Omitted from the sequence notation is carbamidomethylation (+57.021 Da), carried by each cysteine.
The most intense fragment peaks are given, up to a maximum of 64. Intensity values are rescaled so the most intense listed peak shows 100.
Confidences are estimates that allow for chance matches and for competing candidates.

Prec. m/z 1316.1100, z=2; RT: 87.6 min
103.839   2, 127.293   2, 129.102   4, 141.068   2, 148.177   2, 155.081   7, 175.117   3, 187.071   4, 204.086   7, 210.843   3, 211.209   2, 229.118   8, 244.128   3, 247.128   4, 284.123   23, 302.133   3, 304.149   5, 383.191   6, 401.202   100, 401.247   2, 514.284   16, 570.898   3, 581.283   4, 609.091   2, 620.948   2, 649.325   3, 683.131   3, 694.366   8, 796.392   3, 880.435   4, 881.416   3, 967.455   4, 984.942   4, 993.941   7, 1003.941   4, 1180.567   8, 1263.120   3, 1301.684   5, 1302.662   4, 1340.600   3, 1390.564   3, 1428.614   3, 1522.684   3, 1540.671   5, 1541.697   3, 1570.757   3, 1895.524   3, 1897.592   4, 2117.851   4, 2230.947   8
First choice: CVAHLIGESGGVCSITEDTMLPGEV
Confidence: 90%
Modified residues: only the fixed ones; Chemical formula: C109H179N29O40S3; Calculated mass: 2630.2026 Da; Mass error: +1.1 ppm; Matched intensity: 67%; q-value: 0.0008; Protein: malate dehydrogenase (NADP(+)) (MARPO_0031s0108, A0A2R6X7Q8); Protein positions: 654-678; Taxon: Marchantia polymorpha; Order taken from the database: C1-L5, G7-E8, G10-V12, S14-T19, E24-V25
Identified fragments: y2 +EV (247.128), y3 +G (304.149), y4 +P (401.202), y5 +L (514.284), b5 (581.283), b6 +I (694.366), b8 +GE (880.435), b9 +S (967.455), b12 +GGV (1180.567), b13 +C (1340.600), b19++ (993.941), y2-H2O (229.118), y4-H2O (383.191), b15-H2O (1522.684), b19-H2O++ (984.942), PG internal (155.081), GE internal (187.071), PGE internal (284.123)

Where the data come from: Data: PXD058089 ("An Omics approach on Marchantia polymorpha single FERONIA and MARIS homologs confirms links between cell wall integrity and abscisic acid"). Organism of origin: Marchantia polymorpha. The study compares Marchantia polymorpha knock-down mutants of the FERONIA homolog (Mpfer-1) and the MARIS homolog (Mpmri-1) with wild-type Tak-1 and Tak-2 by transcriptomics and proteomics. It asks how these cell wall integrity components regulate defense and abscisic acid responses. Sample conditions: run type: fraction series; material: thallus with rhizoids; pooled conditions: Tak-1, Tak-2, Mpfer-1, Mpmri-1; extract: strong cation exchange fractionation; fraction: SCX fraction 6. The proteins had been digested by trypsin. MS2 spectra: HCD, acquired on Q Exactive Plus.